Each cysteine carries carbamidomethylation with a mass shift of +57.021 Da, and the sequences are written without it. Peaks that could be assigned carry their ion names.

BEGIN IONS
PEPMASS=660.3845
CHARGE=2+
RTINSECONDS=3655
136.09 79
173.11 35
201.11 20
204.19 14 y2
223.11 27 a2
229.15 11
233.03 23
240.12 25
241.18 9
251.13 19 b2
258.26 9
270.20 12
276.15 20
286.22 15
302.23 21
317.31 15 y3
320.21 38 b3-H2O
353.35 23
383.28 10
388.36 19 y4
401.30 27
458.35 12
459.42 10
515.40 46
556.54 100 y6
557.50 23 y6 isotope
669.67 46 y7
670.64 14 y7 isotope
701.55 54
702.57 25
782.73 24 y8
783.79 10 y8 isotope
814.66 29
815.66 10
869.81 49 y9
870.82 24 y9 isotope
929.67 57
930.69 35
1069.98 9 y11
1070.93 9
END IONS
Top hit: YSSLSILPAALGK (confidence 0.99)
Theoretical neutral mass: 1318.7497 Da

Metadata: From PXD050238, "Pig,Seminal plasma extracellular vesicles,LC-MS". Sample origin: Sus scrofa domesticus. Sample conditions: strain: Yorkshire; material: seminal plasma extracellular vesicles; extract: ultracentrifugation-isolated vesicles, urea lysis, FASP trypsin digest. Cleaved with trypsin. Instrument used: Orbitrap Fusion. Fragmentation used: HCD. Fragment m/z values are accurate only to about 0.5.